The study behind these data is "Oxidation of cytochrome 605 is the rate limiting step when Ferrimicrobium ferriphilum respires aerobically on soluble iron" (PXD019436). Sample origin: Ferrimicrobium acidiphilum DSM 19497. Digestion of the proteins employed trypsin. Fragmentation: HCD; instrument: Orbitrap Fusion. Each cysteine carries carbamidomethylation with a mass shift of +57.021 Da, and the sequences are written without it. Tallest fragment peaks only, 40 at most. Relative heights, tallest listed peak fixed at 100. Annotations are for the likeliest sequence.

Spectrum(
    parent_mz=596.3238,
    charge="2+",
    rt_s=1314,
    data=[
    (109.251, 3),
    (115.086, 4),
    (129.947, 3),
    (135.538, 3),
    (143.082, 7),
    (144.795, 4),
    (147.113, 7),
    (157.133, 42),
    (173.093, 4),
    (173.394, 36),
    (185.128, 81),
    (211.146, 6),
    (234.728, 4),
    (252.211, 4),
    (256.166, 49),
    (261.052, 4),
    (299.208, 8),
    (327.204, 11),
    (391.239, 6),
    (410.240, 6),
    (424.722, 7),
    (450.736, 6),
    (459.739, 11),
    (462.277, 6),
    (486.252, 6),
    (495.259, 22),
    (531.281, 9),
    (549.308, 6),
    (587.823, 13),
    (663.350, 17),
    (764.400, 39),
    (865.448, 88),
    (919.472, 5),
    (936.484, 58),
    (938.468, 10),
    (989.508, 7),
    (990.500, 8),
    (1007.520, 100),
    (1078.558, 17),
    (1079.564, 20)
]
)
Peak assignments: 147.113: y1 +K; 391.239: y3 +MI; 462.277: y4 +A; 549.308: y5 +S; 663.350: y6 +N; 764.400: y7 +T; 865.448: y8 +T; 936.484: y9 +A; 1007.520: y10 +A; 1078.558: y11 +A; 185.128: b2 +LA; 256.166: b3 +A; 327.204: b4 +A; 459.739: y9-H2O^2+; 989.508: y10-H2O; 990.500: y10-NH3; 495.259: y10-H2O^2+; 410.240: b5-H2O; 157.133: a2; 299.208: a4; 115.086: int(AA-CO); 143.082: int(AA); 173.093: int(AT); 1079.564: y11 M+1
Proposed peptides: {"LAAATTNSAMIK": 0.99}
Modifications: none
Formula: C50H90N14O17S
Theoretical neutral mass: 1190.6329 Da
Intensity explained: 83%
Cleavages seen: 10 of 11
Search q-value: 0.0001
Source protein: Oligopeptide-binding protein AppA (appA2, A0A0D8FSY8)
Location: 491-502
Protein's organism: Ferrimicrobium acidiphilum
Precursor neutral mass: 1190.633 Da
Stretches of unproven order: M10-I11